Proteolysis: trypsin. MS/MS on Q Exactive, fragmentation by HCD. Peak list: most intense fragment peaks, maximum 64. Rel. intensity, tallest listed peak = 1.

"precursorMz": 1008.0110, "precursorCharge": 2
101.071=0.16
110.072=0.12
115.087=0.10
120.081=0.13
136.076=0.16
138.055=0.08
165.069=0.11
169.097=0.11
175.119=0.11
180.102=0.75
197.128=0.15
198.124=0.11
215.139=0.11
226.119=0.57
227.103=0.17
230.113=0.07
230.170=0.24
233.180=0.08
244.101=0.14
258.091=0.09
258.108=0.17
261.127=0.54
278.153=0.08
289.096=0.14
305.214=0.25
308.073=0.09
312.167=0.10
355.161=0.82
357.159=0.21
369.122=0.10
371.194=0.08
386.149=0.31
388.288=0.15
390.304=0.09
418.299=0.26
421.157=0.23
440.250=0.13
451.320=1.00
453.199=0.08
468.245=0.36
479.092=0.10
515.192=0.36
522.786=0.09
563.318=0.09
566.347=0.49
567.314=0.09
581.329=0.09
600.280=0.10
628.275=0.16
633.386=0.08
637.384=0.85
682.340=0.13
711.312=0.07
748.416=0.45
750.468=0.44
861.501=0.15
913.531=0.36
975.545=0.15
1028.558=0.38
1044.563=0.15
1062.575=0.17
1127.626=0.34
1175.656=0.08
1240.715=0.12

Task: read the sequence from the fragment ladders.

With a charge of 2+, the precursor at m/z 1008.0110 amounts to 2014.007 Da as a neutral molecule.

In the y series, reading runs from the C-terminus and begins at water plus a proton (19.018):
y1 451.320: +432.302 = K(+304.21)
y2 566.347: +115.027 = D
y3 637.384: +71.037 = A
y4 750.468: +113.084 = L/I
y5 913.531: +163.063 = Y
y6 1028.558: +115.027 = D
y7 1127.626: +99.068 = V
y8 1240.715: +113.089 = L/I
Going from the last y ion to the whole peptide (MH+): 774.30 = an unread stretch

Here is the b series, read from the N-terminus and starting from a proton (1.007):
b2 261.127: +260.120 = a gap, perhaps L/I + M(+15.99), or P + Y
b3 421.157: +160.030 = C(+57.02)

b 421.157 plus y 1240.715 differs from the neutral mass plus two protons by 354.15 = an unread stretch

Partial sequence: [260.120 Da]C[Carbamidomethyl][354.15 Da]LVDYLADK[TMTpro]. Any L could be I.

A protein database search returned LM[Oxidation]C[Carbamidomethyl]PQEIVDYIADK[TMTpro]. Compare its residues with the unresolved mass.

- LM[Oxidation]: calculated 260.119, observed 260.120
- PQE: calculated 354.154, observed 354.15
Peptide mass: 2014.008 Da (calculated).

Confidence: confident, 99%
Fragment annotation:
101.071: imm Q
136.076: imm Y
197.128: b2-CH4SO
261.127: b2
305.214: intact tag
355.161: PQE internal
357.159: b3-CH4SO
371.194: QEI internal
386.149: C[Carbamidomethyl]PQ internal
421.157: b3
451.320: y1
468.245: PQEI internal
515.192: C[Carbamidomethyl]PQE internal
566.347: y2
567.314: PQEIV internal
637.384: y3
682.340: PQEIVD internal
711.312: b6-CH4SO
750.468: y4
913.531: y5
1028.558: y6
1127.626: y7
1240.715: y8